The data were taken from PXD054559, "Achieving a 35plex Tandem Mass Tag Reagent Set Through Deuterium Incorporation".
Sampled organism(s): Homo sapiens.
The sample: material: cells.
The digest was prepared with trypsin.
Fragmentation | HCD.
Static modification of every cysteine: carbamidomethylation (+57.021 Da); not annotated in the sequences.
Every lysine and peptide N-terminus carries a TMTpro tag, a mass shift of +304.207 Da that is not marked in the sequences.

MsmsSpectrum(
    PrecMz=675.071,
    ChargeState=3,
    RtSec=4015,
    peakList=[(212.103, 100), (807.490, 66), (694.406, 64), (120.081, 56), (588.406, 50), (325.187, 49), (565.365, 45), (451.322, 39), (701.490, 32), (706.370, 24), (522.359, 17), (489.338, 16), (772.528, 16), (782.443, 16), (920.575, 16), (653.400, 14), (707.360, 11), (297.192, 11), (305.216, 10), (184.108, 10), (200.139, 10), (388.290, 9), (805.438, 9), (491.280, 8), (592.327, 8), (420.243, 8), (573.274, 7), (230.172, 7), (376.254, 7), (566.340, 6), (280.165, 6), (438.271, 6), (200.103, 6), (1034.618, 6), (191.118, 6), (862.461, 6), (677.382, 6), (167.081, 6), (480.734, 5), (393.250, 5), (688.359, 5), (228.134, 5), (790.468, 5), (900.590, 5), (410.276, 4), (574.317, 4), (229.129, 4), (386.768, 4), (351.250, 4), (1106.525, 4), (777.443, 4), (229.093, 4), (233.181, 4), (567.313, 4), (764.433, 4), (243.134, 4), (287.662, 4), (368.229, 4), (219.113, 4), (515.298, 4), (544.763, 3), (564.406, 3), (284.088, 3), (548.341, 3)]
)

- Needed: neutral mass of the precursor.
  Subtract 1.00728 from the m/z and multiply the result by 3: 2022.191 Da.

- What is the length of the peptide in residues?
  13 amino acid residues.

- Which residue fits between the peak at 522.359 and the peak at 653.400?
  The step is 131.041; methionine (M) has residue mass 131.040 and matches it.

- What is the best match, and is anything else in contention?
  ALVIAQNNIEMAK
Chance of being right: 99%
Runners-up: none close

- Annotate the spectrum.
  - 305.216: intact tag
- 376.254: b_1
- 451.322: y_1
- 489.338: b_2
- 522.359: y_2
- 588.406: b_3
- 653.400: y_3
- 701.490: b_4
- 764.433: y_4-H2O
- 772.528: b_5
- 782.443: y_4
- 900.590: b_6

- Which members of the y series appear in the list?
  y1, y2, y3 and y4.

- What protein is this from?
  E3 ubiquitin-protein ligase CBL (CBL, P22681), residues 877 to 889.